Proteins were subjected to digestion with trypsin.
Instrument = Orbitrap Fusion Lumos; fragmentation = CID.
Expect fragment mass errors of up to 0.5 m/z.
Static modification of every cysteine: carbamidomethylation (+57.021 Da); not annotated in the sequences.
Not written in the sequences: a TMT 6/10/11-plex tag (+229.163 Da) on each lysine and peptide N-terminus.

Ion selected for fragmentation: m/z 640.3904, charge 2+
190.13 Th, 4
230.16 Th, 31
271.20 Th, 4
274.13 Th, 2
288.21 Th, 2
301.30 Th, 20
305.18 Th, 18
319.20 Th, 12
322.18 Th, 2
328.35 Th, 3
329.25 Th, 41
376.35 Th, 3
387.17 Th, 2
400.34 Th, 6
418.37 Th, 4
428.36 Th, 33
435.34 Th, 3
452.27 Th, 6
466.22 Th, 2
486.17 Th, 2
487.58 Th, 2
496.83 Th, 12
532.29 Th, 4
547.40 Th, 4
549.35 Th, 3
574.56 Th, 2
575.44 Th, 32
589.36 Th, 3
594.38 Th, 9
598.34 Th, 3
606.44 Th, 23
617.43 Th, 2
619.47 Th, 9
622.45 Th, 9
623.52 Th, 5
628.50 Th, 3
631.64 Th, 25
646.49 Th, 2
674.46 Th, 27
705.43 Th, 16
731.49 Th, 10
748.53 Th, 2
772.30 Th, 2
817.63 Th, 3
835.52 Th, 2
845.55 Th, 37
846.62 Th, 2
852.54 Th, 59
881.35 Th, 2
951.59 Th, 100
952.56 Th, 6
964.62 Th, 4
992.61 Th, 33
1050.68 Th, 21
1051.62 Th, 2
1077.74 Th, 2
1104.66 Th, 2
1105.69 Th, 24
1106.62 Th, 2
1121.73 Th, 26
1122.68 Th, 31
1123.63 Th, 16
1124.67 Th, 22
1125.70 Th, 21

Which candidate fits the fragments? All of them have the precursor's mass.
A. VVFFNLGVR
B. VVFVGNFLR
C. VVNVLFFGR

VVFVGNFLR, candidate B. For the b and y ions, the match counts are 8 for A, 15 for B and 5 for C.

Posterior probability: 99%
Assignments: 288.21 y2, 435.34 y3, 549.35 y4, 606.44 y5, 705.43 y6, 852.54 y7, 951.59 y8, 329.25 b1, 428.36 b2, 575.44 b3, 674.46 b4, 731.49 b5, 845.55 b6, 992.61 b7, 1105.69 b8, 271.20 y2-NH3, 532.29 y4-NH3, 589.36 y5-NH3, 835.52 y7-NH3, 301.30 a1, 400.34 a2, 547.40 a3, 817.63 a6, 964.62 a7, 1077.74 a8, 631.64 parent-H2O^2, 846.62 b6 iso1, 952.56 y8 iso1, 1106.62 b8 iso1